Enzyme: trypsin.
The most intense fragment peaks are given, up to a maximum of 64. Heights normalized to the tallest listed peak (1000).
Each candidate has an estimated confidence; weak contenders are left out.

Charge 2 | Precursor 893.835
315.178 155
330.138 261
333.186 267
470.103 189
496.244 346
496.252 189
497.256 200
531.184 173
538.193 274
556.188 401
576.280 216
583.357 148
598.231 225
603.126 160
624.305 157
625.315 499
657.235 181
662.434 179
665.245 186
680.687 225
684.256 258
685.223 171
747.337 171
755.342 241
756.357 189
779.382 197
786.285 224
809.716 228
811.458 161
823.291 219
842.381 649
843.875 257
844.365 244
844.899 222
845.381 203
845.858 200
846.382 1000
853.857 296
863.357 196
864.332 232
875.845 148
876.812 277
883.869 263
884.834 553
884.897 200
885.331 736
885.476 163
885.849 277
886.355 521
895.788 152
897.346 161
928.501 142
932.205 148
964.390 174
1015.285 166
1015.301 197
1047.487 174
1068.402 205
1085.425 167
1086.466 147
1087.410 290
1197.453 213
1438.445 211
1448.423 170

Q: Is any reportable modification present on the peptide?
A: Yes. Mods: phosphorylation on Y7.

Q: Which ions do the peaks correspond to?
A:
333.186	y3 +SAR
496.252	y4 +Y
624.305	y5 +Q
755.342	y6 +M
842.381	y7 +S
1085.425	y8 +Y[Phospho]
665.245	y10++ +DE
315.178	y3-H2O
1068.402	y8-NH3
556.188	b5-NH3
684.256	b6-H2O
685.223	b6-NH3
1015.285	b8-NH3
884.834	prec-H2O++
885.331	prec-NH3++

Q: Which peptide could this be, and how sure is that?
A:
1) QDVDDEY[Phospho]SMQYSAR [very high]